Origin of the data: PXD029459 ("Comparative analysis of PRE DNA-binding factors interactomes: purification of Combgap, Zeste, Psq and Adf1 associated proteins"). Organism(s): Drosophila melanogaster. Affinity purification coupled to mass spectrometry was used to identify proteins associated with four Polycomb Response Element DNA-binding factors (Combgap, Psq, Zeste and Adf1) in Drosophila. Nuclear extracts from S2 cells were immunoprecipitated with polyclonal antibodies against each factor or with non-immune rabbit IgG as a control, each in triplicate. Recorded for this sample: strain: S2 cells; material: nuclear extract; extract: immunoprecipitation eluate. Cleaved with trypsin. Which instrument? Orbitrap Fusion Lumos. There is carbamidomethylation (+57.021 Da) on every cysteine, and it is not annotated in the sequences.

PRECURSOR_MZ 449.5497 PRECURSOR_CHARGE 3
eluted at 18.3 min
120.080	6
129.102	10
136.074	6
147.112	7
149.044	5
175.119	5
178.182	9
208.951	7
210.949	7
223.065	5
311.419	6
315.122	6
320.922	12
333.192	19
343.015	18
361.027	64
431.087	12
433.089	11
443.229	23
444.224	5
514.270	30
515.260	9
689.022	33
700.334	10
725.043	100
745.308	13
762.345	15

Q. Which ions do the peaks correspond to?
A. 120.080 b3-H2O++; 129.102 y1-H2O; 147.112 y1; 333.192 y2; 443.229 b5; 444.224 y3-H2O; 514.270 b6; 515.260 y4-H2O; 700.334 b8; 745.308 y6-NH3; 762.345 y6

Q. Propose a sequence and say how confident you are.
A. KAGEGAADNAEWK - 99%

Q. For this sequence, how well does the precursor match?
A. m/z calculated: 449.5494. Resulting error: +0.8 ppm.